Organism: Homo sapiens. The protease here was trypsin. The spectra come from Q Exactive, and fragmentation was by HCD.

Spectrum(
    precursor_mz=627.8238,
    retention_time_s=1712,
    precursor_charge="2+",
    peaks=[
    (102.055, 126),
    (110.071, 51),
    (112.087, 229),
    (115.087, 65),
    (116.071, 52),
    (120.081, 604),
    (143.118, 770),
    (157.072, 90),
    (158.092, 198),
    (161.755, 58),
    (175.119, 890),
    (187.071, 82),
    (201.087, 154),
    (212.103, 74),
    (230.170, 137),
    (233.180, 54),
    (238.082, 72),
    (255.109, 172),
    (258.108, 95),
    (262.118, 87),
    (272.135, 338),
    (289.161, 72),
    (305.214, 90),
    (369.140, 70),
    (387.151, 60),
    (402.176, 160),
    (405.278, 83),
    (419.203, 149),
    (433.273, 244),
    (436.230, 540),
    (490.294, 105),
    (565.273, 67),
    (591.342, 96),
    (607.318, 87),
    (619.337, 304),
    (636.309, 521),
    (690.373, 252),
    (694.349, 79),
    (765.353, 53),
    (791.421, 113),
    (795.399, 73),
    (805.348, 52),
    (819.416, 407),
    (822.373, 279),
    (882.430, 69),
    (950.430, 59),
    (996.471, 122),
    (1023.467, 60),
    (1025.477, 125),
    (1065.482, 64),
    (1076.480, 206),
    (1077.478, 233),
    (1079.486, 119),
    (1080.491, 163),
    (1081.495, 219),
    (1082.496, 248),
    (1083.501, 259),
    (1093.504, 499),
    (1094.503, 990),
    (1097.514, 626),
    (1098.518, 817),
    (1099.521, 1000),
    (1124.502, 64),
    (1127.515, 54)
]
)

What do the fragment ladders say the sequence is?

Precursor record: m/z 627.8238 | charge 2+ | neutral mass 1253.633 Da.

y ladder from the C-terminus, baseline water + proton = 19.018:
y1 175.119: +156.101 = R
y2 289.161: +114.042 = N
y3 436.230: +147.069 = F
y4 565.273: +129.043 = E
y5 636.309: +71.036 = A
y6 765.353: +129.044 = E
y7 822.373: +57.020 = G
From: last y ion; to: whole peptide (MH+); difference: 432.27 = Q with the terminal +304.21

Series: b; read from: N-terminus; start: a proton (1.007):
b1 433.273: +432.266 = Q with the terminal +304.21
b2 490.294: +57.021 = G
b3 619.337: +129.043 = E
b4 690.373: +71.036 = A
b5 819.416: +129.043 = E
What remains between the final b ion and the whole peptide (MH+, less water)? 417.21 = an unresolved gap

The match is the peptide [TMTpro]-QGEAEFNR. Its calculated mass is 1253.633 Da.

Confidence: 99%
Ions assigned:
ion	m/z
y1	175.119
y2	289.161
y3	436.230
y4	565.273
y5	636.309
y6	765.353
y7	822.373
b1	433.273
b2	490.294
b3	619.337
b4	690.373
b5	819.416
y1-NH3	158.092
y2-NH3	272.135
y3-NH3	419.203
y7-NH3	805.348
a1	405.278
a3	591.342
a5	791.421
internal GEA	258.108
internal GEAE	387.151
immonium E	102.055
immonium R-NH3	112.087
immonium F	120.081
cleaved tag	305.214